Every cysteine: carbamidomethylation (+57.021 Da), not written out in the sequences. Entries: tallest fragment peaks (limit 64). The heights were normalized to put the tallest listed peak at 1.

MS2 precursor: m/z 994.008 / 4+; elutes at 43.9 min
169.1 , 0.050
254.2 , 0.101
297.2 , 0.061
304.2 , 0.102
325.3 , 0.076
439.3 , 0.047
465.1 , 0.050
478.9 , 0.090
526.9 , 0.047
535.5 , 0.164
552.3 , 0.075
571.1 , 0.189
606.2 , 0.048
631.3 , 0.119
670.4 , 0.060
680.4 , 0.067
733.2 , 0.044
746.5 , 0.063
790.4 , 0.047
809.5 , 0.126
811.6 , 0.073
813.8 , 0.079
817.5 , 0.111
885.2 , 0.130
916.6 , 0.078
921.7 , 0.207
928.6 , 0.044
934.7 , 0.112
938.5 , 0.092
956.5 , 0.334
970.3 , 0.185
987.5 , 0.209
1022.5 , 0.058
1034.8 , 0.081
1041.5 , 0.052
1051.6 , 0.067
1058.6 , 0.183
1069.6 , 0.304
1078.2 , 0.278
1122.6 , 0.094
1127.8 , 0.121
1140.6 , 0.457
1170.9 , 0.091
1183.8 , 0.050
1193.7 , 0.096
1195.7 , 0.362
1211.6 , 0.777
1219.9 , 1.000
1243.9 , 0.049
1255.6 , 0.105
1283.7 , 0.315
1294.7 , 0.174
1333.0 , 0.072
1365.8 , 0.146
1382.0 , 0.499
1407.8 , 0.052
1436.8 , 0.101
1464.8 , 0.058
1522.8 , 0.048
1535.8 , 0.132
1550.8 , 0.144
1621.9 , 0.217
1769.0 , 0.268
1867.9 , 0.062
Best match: EATHIQEFLAAPVGAPSVSEAVFANAAVHAAVADVLDER (prob. 99%)
Monoisotopic mass: 3972.0017 Da | Intensity explained: 90% | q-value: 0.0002 | Neutral mass: 3972.003 Da | Order not fixed by the main ion series: E1-H4, P12-V13, V35-D37, E38-R39
Fragment assignments:
1219.9 → y24++
1211.6 → b11
1382.0 → y28++
1140.6 → b10
1195.7 → y11
956.5 → b8
1283.7 → y26++
1069.6 → b9
1078.2 → y21++
1769.0 → y17
1621.9 → y16
987.5 → y9
921.7 → y28+++
571.1 → b10++
970.3 → y19++
1058.6 → y10
1294.7 → y12
535.5 → b9++
1365.8 → y13
1550.8 → y15
1535.8 → b15
885.2 → y17++
809.5 → b7
1127.8 → y22++
631.3 → y5
934.7 → y18++
817.5 → y7
1255.6 → y25++
304.2 → y2
1436.8 → y14
1193.7 → b11-H2O
1122.6 → b10-H2O
938.5 → b8-H2O
1170.9 → y23++
478.9 → b8++
1034.8 → y20++
916.6 → y8
552.3 → b5
811.6 → y16++
1051.6 → b9-H2O
680.4 → b6
746.5 → y6
1867.9 → y18
1464.8 → b14
1407.8 → b13
1183.8 → a11
439.3 → b4
928.6 → a8

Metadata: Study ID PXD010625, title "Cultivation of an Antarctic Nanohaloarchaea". The sample was digested using trypsin. Which instrument? Orbitrap Fusion Lumos. Fragments were measured at unit resolution, so match them within 0.5 m/z.